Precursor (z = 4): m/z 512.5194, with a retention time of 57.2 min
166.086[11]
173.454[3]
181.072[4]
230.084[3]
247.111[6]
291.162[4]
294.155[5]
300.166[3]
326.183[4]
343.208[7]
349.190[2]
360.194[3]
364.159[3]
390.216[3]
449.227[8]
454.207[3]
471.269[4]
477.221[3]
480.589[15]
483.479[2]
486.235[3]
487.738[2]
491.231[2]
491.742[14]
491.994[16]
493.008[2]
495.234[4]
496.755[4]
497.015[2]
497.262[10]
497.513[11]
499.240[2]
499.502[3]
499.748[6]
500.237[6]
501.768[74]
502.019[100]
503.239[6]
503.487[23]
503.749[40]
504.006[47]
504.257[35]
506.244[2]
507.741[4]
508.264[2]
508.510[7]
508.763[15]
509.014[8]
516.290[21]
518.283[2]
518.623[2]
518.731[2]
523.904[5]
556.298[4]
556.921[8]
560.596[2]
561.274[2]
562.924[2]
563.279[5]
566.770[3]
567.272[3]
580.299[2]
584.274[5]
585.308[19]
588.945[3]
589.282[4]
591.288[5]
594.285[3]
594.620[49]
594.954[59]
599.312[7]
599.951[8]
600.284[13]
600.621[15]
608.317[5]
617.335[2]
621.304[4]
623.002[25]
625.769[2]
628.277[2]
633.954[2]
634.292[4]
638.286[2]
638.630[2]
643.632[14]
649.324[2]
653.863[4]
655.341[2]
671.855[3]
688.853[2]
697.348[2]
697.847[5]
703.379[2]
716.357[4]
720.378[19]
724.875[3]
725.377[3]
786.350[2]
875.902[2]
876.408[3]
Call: [Carbamyl]-HLSNLPSSHPVVHQQPAR - leaning
Assigned peaks: 623.002 -> y17^3+, 516.290 -> y9^2+, 720.378 -> y13^2+, 585.308 -> y16^3+, 480.589 -> y13^3+, 343.208 -> y3, 500.237 -> b9-NH3^2+, 499.748 -> b9-H2O^2+, 294.155 -> b2, 591.288 -> b5-NH3, 608.317 -> b5, 326.183 -> y3-NH3, 495.234 -> b4, 556.298 -> y15^3+, 181.072 -> b1, 716.357 -> b13-NH3^2+, 471.269 -> y4, 300.166 -> y5^2+, 725.377 -> b13^2+ isotope, 724.875 -> b13^2+, 477.221 -> b4-H2O, 671.855 -> y12^2+, 390.216 -> y10^3+, 508.264 -> parent-NH3^4+, 518.283 -> y14^3+

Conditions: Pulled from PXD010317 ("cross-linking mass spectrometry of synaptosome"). The biological material was derived from Mus musculus. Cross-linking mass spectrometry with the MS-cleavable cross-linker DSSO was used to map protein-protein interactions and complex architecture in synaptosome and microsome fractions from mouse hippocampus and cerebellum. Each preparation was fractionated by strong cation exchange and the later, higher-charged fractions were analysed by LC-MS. Digestion of the proteins employed trypsin. MS/MS on LTQ Orbitrap Elite, fragmentation by CID.